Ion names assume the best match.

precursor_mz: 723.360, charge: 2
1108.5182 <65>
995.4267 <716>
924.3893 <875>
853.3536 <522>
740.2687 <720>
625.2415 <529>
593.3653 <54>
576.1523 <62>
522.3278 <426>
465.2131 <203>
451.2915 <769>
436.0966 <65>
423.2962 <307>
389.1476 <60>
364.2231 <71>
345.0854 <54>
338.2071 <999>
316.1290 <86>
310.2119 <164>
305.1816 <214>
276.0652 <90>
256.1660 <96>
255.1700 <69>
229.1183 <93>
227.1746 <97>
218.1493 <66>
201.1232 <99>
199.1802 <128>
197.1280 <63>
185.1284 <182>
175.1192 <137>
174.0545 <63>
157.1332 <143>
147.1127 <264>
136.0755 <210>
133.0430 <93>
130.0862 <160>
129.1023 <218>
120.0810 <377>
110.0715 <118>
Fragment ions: 129.1023 [y1-H2O]; 130.0862 [y1-NH3]; 133.0430 [imm(C(cam))]; 147.1127 [y1]; 157.1332 [internal LA-CO]; 185.1284 [internal LA]; 197.1280 [a2]; 199.1802 [internal LL-CO]; 201.1232 [y2-NH3]; 218.1493 [y2]; 227.1746 [internal LL]; 229.1183 [internal ID]; 256.1660 [internal LAA]; 276.0652 [internal DC(+57.02)]; 305.1816 [y3]; 310.2119 [a3]; 338.2071 [b3]; 389.1476 [internal IDC(+57.02)]; 423.2962 [a4]; 436.0966 [internal DC(+57.02)C(+57.02)]; 451.2915 [b4]; 465.2131 [y4]; 522.3278 [b5]; 593.3653 [b6]; 625.2415 [y5]; 740.2687 [y6]; 853.3536 [y7]; 924.3893 [y8]; 995.4267 [y9]; 1108.5182 [y10]
Proposed peptide: (-17.03)-QLLLAAIDC(+57.02)C(+57.02)SAK (0.99)
Chemical formula: C61H104N16O20S2
Explained intensity: 87%
Bond coverage: 10 of 12
Neutral mass: 1444.705 Da

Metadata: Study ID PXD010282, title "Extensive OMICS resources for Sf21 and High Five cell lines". The study's record names Spodoptera frugiperda and Trichoplusia ni. Cell pellets lysed by sonication in RapiGest, reduced/alkylated, TCA precipitated, LysC/trypsin digested, HLB desalted, offline high-pH RP fractionation into 10 pooled fractions; nanoLC-MS/MS DDA HCD on Orbitrap Fusion Lumos. Conditions of this sample: strain: Sf21; material: cells; extract: tryptic peptides, high pH reversed-phase prefractionated; method: MaxQuant Andromeda peak list, HCD FTMS. Protease used: trypsin. The peak lists were processed by MaxQuant, which moves fragments of known charge to their 1+ m/z.